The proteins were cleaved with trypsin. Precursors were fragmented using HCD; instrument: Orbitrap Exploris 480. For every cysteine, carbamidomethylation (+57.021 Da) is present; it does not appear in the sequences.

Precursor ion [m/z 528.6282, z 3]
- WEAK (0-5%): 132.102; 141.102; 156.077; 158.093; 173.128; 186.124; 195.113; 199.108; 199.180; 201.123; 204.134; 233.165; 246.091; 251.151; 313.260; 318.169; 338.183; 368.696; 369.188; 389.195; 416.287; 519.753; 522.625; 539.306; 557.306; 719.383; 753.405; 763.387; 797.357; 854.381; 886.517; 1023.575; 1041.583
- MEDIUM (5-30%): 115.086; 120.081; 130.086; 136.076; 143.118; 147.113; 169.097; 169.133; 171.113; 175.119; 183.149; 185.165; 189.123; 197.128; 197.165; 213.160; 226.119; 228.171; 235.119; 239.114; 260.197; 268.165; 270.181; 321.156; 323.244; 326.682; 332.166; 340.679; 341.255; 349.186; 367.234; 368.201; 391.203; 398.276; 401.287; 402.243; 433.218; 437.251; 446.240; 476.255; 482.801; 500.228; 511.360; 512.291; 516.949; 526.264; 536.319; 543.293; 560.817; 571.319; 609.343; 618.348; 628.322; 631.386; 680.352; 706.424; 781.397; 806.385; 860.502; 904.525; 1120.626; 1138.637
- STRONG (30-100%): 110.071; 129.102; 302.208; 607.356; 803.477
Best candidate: KGYPPHTPVAVVYR
ID confidence: 0.99
Modifications: none
Precursor mass error: +0.5 ppm
Intensity explained: 58%
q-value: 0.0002
Observed mass: 1582.863 Da
Order not fixed by the main ion series: K1-G2
Peak annotations:
imm(H): 110.071
imm(Y): 136.076
internal VA-CO: 143.118
y1-NH3: 158.093
b2-NH3: 169.097
internal PV-CO: 169.133
internal VA: 171.113
y1: 175.119
b2: 186.124
internal PP: 195.113
internal PV: 197.128
internal TP: 199.108
internal PH: 235.119
internal HT: 239.114
internal PVA: 268.165
internal VAV: 270.181
y2-NH3: 321.156
y2: 338.183
b6^2+: 340.679
b3: 349.186
internal PVAV: 367.234
b7^2+: 391.203
y7^2+: 402.243
internal PPHT: 433.218
y3: 437.251
b4: 446.240
y9-H2O^2+: 512.291
prec-H2O^3+: 522.625
b5-NH3: 526.264
y4: 536.319
b5: 543.293
y10-H2O^2+: 560.817
y5: 607.356
y11-H2O^2+: 609.343
y11^2+: 618.348
b6: 680.352
y6: 706.424
y13-H2O^2+: 719.383
a7: 753.405
b7-H2O: 763.387
b7: 781.397
y7: 803.477
y8-H2O: 886.517
y8: 904.525
y9-H2O: 1023.575
y9: 1041.583
y10-H2O: 1120.626
y10: 1138.637